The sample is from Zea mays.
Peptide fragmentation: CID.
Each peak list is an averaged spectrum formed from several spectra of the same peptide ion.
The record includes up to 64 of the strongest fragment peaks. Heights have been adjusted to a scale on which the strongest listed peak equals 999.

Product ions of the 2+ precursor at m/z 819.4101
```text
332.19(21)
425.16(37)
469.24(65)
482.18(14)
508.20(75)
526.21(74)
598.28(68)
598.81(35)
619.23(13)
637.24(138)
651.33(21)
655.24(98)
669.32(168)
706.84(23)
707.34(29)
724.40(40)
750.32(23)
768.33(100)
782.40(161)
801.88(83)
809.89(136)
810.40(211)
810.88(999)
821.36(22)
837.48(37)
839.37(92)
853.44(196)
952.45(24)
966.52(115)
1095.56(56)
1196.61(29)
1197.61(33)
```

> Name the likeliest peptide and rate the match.
QPSETELALAEHQGK
How sure: 99%

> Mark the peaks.
y3 (332.19) | b4-NH3 (425.16) | y4 (469.24) | b5-NH3 (526.21) | y5 (598.28) | y11 2+ (598.81) | b6-NH3 (655.24) | y6 (669.32) | y13 2+ (706.84) | y13 2+ 13C (707.34) | b7-NH3 (768.33) | y7 (782.40) | precursor-H2O 2+ (810.40) | precursor-NH3 2+ (810.88) | b8-NH3 (839.37) | y8 (853.44) | b9-NH3 (952.45) | y9 (966.52) | y10 (1095.56) | y11 (1196.61) | y11 13C (1197.61)